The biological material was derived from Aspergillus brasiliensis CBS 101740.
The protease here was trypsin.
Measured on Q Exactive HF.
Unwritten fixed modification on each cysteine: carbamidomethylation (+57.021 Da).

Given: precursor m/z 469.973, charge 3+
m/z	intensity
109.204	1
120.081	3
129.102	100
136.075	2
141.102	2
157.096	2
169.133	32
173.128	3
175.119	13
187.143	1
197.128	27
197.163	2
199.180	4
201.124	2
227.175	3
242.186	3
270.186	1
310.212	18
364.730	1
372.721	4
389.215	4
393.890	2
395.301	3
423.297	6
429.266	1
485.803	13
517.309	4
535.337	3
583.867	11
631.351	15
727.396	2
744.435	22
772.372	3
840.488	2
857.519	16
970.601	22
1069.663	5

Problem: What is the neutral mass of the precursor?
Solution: Using (m/z − 1.00728) × 3, the mass is 1406.897 Da.

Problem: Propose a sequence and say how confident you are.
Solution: IKPVLIINKVDR
Posterior probability: 99%

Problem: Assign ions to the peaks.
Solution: 175.119 [y1]; 242.186 [b2]; 310.212 [internal PVL]; 372.721 [y6²⁺]; 389.215 [y3]; 423.297 [internal PVLI]; 429.266 [y7²⁺]; 485.803 [y8²⁺]; 517.309 [y4]; 535.337 [y9²⁺]; 583.867 [y10²⁺]; 631.351 [y5]; 744.435 [y6]; 840.488 [y7-NH3]; 857.519 [y7]; 970.601 [y8]; 1069.663 [y9]

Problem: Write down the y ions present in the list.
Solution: y1, y3, y4, y5, y6, y7, y8, y9 and y10.

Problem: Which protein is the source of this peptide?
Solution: Elongation factor 2 (ASPBRDRAFT_400991, A0A1L9UWY7), residues 140 to 151.

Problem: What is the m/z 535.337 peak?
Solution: The annotation at m/z 535.337 is y9²⁺, which stands for the last 9 residues (VLIINKVDR), charge 2+.